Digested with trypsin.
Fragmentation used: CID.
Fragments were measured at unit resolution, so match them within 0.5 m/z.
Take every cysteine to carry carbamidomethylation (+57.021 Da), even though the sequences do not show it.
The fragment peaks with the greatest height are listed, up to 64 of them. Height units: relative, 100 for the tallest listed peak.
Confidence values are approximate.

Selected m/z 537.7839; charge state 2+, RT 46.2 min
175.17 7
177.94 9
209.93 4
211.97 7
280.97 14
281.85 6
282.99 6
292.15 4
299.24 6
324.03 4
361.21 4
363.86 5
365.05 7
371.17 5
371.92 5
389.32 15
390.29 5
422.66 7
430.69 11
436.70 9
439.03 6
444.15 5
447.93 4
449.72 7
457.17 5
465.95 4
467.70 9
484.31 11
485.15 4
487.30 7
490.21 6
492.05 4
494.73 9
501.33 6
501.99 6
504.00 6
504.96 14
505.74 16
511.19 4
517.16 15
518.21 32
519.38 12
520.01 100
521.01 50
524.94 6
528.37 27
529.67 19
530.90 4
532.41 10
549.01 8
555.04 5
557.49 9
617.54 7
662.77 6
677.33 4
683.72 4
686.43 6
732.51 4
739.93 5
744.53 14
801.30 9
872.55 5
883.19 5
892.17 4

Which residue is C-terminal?
Arginine, i.e. R.

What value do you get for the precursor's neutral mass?
Neutral mass = 2 × (m/z − 1.00728) = 1073.553 Da.

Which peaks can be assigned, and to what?
389.32 (y3); 518.21 (y4); 744.53 (y6); 436.70 (y7++); 557.49 (b5); 686.43 (b6); 801.30 (b7); 501.33 (y4-NH3); 529.67 (parent-NH3++); 390.29 (y3 13C); 519.38 (y4 13C)

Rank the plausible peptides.
* AMQLIEDVR	very high